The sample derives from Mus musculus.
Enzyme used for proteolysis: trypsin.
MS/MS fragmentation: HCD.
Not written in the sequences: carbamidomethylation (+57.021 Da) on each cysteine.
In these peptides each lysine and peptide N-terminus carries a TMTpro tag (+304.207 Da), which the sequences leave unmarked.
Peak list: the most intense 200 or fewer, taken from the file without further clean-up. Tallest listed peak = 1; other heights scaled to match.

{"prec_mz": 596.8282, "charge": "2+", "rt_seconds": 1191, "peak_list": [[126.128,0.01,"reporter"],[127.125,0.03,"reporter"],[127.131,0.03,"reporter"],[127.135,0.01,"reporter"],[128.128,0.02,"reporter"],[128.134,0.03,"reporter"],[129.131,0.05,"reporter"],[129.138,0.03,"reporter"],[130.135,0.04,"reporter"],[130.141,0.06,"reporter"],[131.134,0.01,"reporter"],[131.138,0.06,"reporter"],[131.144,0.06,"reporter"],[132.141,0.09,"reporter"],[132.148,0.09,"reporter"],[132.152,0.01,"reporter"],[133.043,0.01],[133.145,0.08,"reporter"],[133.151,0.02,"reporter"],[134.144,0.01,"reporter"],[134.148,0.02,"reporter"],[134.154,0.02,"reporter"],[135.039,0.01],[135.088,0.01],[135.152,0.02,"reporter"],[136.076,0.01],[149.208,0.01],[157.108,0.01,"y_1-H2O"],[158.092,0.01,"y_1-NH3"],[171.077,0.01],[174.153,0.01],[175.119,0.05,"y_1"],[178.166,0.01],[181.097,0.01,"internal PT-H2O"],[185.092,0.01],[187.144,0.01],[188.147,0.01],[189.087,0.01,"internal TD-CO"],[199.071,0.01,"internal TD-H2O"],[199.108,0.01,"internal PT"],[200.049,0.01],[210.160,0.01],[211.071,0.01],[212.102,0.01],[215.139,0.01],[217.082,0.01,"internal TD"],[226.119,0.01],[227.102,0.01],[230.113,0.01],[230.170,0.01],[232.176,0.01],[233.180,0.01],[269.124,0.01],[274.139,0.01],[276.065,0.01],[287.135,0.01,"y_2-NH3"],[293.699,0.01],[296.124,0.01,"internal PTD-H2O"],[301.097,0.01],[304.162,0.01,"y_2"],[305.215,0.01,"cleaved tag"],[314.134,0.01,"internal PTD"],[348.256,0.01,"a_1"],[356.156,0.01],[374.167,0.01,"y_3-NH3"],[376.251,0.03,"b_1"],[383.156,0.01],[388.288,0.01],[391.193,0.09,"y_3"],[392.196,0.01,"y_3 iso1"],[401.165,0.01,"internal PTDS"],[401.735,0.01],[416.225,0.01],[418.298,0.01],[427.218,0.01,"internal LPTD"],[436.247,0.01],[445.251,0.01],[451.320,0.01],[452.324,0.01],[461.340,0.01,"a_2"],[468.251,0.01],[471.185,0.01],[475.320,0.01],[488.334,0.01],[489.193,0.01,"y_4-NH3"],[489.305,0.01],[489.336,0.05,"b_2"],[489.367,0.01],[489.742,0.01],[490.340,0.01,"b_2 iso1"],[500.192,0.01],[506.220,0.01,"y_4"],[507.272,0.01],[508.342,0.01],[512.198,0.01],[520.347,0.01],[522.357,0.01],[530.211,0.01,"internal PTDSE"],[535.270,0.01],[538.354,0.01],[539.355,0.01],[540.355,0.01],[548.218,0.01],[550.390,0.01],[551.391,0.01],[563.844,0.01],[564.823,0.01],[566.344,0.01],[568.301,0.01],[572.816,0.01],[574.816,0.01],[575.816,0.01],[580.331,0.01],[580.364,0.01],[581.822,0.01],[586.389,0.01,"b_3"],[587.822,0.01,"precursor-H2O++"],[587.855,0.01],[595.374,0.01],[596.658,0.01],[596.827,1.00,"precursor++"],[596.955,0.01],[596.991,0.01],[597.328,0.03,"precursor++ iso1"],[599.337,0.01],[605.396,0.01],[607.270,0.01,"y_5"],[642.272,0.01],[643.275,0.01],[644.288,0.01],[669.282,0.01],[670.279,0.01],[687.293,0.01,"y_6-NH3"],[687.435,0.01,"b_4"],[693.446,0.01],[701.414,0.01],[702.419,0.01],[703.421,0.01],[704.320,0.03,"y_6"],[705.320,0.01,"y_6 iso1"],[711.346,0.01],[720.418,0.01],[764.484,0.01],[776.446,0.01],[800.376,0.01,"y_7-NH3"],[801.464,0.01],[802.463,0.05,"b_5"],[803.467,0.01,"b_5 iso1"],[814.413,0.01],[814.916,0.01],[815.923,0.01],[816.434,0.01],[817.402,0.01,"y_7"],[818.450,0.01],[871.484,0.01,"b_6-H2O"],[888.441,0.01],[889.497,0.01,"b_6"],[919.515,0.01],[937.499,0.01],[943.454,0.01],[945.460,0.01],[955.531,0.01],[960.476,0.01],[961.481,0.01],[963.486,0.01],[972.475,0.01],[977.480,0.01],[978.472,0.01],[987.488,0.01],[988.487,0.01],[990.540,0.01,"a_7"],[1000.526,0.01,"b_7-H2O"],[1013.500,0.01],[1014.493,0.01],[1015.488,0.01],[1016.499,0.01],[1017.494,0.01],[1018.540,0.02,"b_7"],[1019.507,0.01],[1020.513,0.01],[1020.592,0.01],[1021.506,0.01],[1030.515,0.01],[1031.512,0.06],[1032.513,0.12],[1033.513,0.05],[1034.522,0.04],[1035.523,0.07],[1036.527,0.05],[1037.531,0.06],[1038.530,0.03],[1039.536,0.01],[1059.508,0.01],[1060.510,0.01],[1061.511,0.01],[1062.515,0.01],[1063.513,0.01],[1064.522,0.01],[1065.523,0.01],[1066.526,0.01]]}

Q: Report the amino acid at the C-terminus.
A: R, that is, arginine.

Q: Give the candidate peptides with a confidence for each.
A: ALPTDSER [0.99]

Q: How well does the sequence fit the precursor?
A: That is an error of -0.1 ppm, since the calculated m/z is 596.8283.

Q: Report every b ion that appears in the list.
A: b1, b2, b3, b4, b5, b6 and b7.